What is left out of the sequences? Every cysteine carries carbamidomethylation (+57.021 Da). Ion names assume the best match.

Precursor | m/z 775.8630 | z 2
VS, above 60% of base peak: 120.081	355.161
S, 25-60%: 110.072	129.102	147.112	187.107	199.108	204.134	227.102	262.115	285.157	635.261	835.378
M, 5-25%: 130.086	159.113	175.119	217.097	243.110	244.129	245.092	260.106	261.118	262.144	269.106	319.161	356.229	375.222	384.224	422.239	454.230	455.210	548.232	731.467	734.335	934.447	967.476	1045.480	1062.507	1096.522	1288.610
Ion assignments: y1 at 147.112; y2 at 262.144; y3 at 375.222; y8 at 967.476; y9 at 1096.522; b2 at 187.107; b4 at 455.210; y1-H2O at 129.102; y1-NH3 at 130.086; y2-H2O at 244.129; a2 at 159.113; imm H at 110.072; imm F at 120.081
What it could be:
1) SVMHEETQSFLDK | 0.99
Modifications: none; Chemical formula: C66H103N17O24S; Mass error: +2.1 ppm; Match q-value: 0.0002; Organism: Escherichia coli; Measured neutral mass: 1549.711 Da

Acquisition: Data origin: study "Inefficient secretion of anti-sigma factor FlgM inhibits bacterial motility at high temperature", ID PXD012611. Species: Escherichia coli. Recorded for this sample: run type: fraction series; material: cells; pool: peptides of all growth temperatures (37°C and 42°C); extract: high pH reversed-phase peptide fraction. The peptides result from digestion with trypsin. Instrument for these spectra: Q Exactive.